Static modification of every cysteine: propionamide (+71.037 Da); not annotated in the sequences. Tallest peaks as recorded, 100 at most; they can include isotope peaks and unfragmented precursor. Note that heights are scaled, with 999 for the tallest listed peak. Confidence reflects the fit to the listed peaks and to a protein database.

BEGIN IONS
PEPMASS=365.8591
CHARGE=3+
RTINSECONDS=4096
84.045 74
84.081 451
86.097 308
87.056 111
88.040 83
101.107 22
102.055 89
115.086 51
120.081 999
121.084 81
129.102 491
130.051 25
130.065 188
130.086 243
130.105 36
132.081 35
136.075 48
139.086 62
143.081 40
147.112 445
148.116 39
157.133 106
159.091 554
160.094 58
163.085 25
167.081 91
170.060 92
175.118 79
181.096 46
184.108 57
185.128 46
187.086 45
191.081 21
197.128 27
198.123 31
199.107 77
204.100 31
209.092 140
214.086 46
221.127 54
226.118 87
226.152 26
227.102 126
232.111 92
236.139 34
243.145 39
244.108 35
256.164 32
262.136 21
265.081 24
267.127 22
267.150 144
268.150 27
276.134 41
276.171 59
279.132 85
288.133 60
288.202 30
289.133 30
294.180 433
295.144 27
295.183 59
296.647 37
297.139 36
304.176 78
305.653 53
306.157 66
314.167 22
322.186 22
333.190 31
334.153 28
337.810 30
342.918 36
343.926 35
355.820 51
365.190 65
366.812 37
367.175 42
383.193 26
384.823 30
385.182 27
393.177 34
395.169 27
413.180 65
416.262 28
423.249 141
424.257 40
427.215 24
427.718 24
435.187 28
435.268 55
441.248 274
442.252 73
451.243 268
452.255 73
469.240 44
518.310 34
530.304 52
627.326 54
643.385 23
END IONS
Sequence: NKPEWFFK
Confidence in the match: confident
Modifications: none | Calculated monoisotopic mass: 1094.5549 Da | Matched intensity: 55% | Bond coverage: 5 of 7 | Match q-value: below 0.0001 | Taxon: Homo sapiens | Observed mass: 1094.555 Da
Peaks accounted for: imm E-H2O at 84.05 | imm K-NH3 at 84.08 | a1 at 87.06 | imm K at 101.11 | imm E at 102.06 | imm F at 120.08 | imm F isotope at 121.08 | y1-H2O at 129.10 | y1-NH3 at 130.09 | y1 at 147.11 | y1 isotope at 148.12 | imm W at 159.09 | imm W isotope at 160.09 | y3++ at 221.13 | b2-NH3 at 226.12 | b2 at 243.15 | y2-H2O at 276.17 | y2 at 294.18 | y2 isotope at 295.18 | y4-NH3++ at 305.65 | y4++ at 314.17 | b3-H2O at 322.19 | internal PEW-H2O at 395.17 | internal PEW at 413.18 | y6++ at 427.22 | y6++ isotope at 427.72 | y3 at 441.25 | y3 isotope at 442.25 | b4 at 469.24 | y4 at 627.33

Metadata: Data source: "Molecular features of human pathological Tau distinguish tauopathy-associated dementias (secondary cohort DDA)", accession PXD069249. Sample from Homo sapiens. Recorded for this sample: material: brain tissue, Brodmann area 39; extract: sarkosyl-insoluble fraction; clinical group: corticobasal degeneration. Cleavage enzyme: trypsin. Mass spectrometer: Q Exactive HF. Fragmentation method: HCD.